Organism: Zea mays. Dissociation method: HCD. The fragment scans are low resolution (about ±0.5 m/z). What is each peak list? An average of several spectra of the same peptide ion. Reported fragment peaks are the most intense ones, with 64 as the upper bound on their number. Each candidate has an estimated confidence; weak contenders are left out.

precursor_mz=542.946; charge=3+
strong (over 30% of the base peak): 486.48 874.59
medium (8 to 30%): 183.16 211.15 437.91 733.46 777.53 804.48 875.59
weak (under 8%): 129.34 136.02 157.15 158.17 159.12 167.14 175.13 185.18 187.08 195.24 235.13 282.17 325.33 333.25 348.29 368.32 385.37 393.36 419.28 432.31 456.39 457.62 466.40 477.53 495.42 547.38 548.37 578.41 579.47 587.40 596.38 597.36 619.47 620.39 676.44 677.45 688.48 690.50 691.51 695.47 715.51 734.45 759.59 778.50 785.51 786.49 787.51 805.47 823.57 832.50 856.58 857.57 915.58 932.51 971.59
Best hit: PHIFTVQAGEDVASR (confidence 0.99)
PTMs: none | Chemical formula: C71H111N21O23 | Share of listed intensity explained: 21%
Peak labels:
ion	m/z
y1 +R	175.13
y3 +AS	333.25
y3(2+)	167.14
y4 +V	432.31
y5 +D	547.38
y6 +E	676.44
y7 +G	733.46
y8 +A	804.48
y9 +Q	932.51
b2 +PH	235.13
b3 +I	348.29
b5 +FT	596.38
b6 +V	695.47
b7 +Q	823.57
y1-18	157.15
b5-18	578.41
b6-18	677.45
y5 isotope	548.37
b5-18 isotope	579.47
b5 isotope	597.36
y7 isotope	734.45